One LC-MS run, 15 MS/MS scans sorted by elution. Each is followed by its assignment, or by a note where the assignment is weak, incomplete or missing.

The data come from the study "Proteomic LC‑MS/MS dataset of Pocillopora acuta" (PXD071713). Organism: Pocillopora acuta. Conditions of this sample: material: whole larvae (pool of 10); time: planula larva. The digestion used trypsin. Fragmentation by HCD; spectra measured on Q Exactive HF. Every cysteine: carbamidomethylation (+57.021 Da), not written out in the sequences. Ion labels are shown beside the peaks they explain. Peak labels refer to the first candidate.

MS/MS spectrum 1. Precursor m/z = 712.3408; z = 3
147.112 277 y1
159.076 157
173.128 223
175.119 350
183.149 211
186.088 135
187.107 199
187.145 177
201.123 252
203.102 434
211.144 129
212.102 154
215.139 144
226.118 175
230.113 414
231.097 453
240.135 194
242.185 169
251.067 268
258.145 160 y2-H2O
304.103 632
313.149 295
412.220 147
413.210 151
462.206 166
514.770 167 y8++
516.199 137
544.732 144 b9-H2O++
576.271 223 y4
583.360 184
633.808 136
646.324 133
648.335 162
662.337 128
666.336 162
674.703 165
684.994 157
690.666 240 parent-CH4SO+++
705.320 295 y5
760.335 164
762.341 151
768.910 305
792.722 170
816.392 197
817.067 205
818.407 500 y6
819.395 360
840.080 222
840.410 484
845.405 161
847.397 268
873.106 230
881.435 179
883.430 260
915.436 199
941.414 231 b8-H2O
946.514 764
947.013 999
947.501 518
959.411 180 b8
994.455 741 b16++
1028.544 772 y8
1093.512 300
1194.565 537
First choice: FNTHETQTM[Oxidation]PIIEHYEK at M+1
Confidence: 0.70
Lower-ranked matches: something else - 0.30
Precursor neutral mass: 2134.001 Da (M+1 peak)

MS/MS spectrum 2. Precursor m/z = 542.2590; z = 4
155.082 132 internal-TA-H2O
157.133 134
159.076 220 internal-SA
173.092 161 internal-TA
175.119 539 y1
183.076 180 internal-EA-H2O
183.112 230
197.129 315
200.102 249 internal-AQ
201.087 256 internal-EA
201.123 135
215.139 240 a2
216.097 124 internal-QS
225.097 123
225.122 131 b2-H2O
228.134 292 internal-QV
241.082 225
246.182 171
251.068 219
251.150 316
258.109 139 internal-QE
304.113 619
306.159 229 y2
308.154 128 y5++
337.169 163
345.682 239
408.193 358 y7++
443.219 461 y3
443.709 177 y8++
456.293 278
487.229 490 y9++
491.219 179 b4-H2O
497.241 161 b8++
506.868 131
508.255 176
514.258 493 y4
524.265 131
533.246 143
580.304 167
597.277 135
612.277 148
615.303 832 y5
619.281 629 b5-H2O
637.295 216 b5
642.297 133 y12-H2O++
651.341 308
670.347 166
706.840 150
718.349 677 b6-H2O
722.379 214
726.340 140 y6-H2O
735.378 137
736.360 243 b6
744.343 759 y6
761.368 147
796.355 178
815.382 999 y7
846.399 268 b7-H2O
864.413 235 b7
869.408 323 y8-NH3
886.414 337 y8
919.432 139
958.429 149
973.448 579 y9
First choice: ELEHQVQEAQSAAETAHMR at M+1
Confidence: 0.98
Modifications: none
Cleavages seen: 13 of 18
Precursor neutral mass: 2165.007 Da (M+1 peak)

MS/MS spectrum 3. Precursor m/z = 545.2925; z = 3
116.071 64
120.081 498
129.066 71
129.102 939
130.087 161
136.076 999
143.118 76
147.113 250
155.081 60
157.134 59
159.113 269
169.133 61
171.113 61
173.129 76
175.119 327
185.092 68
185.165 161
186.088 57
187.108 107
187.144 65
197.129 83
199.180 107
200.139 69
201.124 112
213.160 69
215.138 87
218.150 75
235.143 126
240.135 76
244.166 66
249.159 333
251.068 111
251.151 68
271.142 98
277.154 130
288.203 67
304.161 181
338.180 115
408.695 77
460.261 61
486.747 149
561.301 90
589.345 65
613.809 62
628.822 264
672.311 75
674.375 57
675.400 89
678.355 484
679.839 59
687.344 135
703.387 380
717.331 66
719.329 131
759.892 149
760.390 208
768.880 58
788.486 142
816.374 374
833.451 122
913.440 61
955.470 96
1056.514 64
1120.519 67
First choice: none found
Precursor neutral mass: 1632.856 Da

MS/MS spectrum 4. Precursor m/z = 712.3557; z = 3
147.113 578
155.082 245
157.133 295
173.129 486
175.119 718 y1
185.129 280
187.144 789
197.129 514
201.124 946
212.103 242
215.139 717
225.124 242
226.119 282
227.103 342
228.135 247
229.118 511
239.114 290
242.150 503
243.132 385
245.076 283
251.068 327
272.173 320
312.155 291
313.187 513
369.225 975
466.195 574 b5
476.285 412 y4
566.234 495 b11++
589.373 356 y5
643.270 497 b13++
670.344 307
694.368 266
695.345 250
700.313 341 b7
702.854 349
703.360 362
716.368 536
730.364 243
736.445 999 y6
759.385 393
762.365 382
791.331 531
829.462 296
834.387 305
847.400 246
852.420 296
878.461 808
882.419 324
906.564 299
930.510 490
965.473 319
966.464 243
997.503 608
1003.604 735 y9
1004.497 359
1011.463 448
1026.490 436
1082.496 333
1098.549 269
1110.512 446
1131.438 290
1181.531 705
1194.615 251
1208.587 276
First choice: GGVDHPHVGCDPGIFITTVR at M+1
Confidence: 0.90
Modifications: only the fixed ones
Cleavages seen: 8 of 19
Precursor neutral mass: 2134.045 Da (M+1 peak)

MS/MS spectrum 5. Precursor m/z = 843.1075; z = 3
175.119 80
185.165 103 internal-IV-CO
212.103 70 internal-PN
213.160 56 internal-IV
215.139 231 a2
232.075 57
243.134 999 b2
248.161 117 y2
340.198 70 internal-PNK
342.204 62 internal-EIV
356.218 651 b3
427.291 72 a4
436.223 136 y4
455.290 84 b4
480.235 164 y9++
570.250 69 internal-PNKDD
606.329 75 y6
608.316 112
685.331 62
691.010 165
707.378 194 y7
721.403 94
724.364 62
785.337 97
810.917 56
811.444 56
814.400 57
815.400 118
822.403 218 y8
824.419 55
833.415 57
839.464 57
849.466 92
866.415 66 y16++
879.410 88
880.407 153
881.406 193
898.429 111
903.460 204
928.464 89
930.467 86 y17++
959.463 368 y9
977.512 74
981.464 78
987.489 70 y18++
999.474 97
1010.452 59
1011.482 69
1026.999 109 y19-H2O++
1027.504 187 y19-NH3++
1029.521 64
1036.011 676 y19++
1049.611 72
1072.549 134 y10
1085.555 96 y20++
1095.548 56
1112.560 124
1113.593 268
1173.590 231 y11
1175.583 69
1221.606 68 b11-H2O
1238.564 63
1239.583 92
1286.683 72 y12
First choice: IEIVPNKDDNTLTIHDTGIGMTK at M+2
Confidence: 0.99
Modifications: none
Cleavages seen: 15 of 22
Precursor neutral mass: 2526.301 Da (M+2 peak)

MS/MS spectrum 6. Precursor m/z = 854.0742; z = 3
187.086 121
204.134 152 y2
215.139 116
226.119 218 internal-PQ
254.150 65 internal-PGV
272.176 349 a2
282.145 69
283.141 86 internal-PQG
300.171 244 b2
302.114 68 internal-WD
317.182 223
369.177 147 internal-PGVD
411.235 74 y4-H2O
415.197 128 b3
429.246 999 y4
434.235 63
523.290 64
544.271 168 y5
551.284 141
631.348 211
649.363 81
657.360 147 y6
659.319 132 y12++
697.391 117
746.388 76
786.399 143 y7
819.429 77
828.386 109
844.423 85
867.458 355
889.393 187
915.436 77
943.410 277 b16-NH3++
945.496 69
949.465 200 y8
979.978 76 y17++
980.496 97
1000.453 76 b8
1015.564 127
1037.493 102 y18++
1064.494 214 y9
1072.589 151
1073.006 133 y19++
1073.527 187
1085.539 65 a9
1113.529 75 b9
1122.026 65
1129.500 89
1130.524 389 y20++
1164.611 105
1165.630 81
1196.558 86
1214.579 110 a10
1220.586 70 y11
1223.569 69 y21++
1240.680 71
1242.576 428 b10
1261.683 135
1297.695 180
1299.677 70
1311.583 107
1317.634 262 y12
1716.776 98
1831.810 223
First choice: LWDADENRLEPGVDYEIDPQGK at M+1
Confidence: 0.99
Modifications: none
Cleavages seen: 16 of 21
Precursor neutral mass: 2559.201 Da (M+1 peak)

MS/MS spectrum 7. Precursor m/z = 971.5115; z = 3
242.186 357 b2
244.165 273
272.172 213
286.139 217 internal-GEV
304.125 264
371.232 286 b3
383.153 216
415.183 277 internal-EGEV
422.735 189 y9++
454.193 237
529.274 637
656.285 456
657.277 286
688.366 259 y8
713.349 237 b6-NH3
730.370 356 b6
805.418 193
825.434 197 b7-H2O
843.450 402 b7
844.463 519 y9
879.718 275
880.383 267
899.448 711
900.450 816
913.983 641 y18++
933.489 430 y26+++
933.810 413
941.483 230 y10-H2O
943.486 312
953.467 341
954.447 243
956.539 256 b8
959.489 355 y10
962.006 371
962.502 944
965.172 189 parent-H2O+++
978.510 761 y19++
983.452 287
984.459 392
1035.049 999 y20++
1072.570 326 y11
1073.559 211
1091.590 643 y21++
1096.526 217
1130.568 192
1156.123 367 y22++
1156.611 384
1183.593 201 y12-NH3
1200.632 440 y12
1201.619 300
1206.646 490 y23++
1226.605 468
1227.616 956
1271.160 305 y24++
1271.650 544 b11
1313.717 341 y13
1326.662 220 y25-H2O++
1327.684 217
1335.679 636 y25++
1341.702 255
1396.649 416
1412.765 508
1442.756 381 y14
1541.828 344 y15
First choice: IKEETEIIEGEVVEIQIDRPASGTGAK at M+1
Confidence: 0.99
Modifications: none
Cleavages seen: 18 of 26
Precursor neutral mass: 2911.513 Da (M+1 peak)

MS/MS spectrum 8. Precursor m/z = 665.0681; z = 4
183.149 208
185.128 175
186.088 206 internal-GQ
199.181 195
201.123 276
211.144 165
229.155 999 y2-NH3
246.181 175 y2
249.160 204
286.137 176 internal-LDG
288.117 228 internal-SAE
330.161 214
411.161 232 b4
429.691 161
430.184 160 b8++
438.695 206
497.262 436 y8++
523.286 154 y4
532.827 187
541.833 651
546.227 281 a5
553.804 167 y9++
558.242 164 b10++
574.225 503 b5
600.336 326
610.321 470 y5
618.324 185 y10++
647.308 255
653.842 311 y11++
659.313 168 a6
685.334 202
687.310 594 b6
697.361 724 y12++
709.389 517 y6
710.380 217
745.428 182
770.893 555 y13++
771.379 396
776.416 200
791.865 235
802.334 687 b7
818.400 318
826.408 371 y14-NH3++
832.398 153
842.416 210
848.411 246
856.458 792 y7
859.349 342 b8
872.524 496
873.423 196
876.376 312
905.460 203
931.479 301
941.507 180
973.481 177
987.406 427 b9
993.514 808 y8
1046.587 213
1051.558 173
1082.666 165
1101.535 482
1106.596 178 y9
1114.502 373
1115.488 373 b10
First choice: GSEHYLDGQQFSAEIHFVSYNVK at M+2
Confidence: 0.99
Modifications: none
Cleavages seen: 17 of 22
Precursor neutral mass: 2656.243 Da (M+2 peak)

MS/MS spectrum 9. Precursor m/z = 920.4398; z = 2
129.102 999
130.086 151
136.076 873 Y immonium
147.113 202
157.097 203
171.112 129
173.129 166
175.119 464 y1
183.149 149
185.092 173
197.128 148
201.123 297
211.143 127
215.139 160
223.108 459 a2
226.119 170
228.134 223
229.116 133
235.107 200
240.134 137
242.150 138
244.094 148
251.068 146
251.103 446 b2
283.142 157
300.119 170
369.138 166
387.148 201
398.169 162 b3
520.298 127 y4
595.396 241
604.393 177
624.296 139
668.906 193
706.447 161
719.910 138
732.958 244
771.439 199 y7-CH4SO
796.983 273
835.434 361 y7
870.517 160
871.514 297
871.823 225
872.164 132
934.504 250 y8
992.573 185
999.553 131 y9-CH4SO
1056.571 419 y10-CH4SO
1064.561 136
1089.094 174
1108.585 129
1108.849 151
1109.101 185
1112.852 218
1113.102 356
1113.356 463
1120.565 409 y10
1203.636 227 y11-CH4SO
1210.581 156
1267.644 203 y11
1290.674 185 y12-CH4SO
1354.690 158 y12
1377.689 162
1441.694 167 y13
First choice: SYFSSFGEVTDVVVM[Oxidation]R at M+1
Confidence: 0.99
Modifications: oxidation on M15
Cleavages seen: 9 of 15
Precursor neutral mass: 1838.865 Da (M+1 peak)

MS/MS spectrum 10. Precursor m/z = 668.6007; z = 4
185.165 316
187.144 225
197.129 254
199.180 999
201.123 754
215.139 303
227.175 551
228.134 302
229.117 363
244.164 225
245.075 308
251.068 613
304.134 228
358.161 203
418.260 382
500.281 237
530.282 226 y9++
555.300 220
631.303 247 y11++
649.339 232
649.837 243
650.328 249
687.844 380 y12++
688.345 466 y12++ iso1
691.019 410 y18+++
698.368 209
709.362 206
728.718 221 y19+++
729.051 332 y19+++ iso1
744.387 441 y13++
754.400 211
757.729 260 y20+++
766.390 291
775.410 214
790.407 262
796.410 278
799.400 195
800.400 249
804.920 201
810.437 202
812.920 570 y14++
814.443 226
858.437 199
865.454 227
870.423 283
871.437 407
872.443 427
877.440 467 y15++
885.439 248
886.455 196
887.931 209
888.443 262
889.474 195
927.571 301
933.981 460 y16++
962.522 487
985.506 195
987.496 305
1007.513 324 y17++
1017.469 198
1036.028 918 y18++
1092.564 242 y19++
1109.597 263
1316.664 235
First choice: TALNSLGFLEHILSDRPANGNFQR at M+1
Confidence: 0.85
Lower-ranked matches: something else - 0.15
Modifications: none
Cleavages seen: 11 of 23
Precursor neutral mass: 2670.374 Da (M+1 peak)

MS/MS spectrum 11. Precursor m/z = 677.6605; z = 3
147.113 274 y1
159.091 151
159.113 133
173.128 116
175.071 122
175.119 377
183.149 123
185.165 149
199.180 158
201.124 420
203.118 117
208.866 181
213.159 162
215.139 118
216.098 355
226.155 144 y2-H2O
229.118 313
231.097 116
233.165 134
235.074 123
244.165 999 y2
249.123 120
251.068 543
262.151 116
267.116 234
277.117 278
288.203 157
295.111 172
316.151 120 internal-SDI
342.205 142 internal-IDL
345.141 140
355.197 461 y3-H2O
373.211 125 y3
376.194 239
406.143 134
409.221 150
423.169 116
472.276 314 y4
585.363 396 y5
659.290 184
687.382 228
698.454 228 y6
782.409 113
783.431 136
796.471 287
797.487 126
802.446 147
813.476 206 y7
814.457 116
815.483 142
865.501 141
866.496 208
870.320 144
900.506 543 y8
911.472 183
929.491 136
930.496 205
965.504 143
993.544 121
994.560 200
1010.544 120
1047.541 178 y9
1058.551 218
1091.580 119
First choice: SMEYMIDLM[Oxidation]SDIIVEPK at M+1
Confidence: 0.60
Lower-ranked matches: SM[Oxidation]EYMIDLMSDIIVEPK at M+1 - 0.35
The site of the modification is ambiguous.
Precursor neutral mass: 2029.960 Da (M+1 peak)

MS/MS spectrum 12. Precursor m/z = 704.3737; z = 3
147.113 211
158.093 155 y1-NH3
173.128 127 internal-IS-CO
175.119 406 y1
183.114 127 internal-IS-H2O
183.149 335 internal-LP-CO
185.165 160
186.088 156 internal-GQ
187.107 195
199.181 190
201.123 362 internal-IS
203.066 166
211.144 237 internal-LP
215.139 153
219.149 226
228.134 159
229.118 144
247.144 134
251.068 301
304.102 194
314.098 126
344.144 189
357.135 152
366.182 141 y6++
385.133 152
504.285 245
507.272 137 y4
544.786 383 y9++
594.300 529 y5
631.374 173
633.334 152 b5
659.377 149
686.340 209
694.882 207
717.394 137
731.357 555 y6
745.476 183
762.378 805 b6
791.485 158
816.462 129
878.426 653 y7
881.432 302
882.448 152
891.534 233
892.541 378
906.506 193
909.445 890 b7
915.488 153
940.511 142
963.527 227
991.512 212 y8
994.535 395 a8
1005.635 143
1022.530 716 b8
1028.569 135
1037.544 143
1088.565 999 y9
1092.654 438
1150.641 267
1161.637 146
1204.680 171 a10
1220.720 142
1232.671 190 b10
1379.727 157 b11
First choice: RISFEEFLPIFHSFGQR at M+1
Confidence: 0.90
Modifications: none
Cleavages seen: 10 of 16
Precursor neutral mass: 2110.099 Da (M+1 peak)

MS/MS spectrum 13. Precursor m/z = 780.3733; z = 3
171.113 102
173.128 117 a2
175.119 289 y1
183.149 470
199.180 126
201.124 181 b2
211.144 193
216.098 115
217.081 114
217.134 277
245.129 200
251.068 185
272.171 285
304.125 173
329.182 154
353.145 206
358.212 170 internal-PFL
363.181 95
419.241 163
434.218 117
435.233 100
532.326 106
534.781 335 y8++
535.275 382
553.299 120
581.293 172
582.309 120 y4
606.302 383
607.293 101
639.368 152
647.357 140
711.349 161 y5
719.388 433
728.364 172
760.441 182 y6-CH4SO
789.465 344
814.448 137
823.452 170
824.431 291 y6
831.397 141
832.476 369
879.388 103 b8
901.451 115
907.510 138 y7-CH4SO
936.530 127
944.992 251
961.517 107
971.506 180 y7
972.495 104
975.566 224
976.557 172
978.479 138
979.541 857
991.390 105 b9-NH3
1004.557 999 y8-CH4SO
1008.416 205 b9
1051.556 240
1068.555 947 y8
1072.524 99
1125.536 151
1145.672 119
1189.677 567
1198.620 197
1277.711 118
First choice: LSNYESNAEYVPFLEM[Oxidation]LFR at M+1
Confidence: 0.99
Modifications: oxidation on M16
Cleavages seen: 9 of 18
Precursor neutral mass: 2338.098 Da (M+1 peak)

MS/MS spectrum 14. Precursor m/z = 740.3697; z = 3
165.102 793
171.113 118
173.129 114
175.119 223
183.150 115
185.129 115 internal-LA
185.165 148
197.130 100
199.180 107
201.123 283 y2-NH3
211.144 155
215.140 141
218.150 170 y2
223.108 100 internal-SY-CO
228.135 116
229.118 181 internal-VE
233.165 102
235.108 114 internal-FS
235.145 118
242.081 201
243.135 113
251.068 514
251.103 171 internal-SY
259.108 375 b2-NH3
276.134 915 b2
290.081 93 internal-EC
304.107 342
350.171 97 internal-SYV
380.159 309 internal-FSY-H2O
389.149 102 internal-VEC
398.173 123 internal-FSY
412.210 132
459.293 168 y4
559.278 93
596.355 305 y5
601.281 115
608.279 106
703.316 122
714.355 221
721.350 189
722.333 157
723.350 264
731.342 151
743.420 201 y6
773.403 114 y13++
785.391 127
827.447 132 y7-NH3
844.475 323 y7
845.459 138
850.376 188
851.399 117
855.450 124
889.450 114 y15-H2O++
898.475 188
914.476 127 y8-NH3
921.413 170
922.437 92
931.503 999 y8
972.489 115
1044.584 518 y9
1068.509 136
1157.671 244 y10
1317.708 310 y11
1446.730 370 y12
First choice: FQFSYVECLISTFHQLAK at M+1
Confidence: 0.99
Modifications: only the fixed ones
Cleavages seen: 12 of 17
Precursor neutral mass: 2218.087 Da (M+1 peak)

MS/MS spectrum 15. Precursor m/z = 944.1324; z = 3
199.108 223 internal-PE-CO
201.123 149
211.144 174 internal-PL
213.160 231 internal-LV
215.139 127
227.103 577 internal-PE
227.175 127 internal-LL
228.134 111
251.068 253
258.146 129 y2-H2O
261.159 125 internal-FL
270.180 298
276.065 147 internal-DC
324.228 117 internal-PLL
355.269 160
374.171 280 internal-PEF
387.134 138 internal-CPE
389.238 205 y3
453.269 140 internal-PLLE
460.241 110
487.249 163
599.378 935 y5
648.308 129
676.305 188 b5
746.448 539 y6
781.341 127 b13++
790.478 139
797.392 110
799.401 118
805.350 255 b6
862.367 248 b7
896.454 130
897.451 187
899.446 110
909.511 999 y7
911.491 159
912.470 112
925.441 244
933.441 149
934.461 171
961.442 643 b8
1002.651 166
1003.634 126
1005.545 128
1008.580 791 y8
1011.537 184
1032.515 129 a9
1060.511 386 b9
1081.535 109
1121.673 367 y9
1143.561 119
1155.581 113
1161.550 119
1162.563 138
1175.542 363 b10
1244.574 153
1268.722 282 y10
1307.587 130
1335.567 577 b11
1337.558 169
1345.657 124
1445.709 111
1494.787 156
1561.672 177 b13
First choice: YDFHLEGVVDCPEFLVYFPLLEK at M+1
Confidence: 0.99
Modifications: only the fixed ones
Cleavages seen: 14 of 22
Precursor neutral mass: 2829.375 Da (M+1 peak)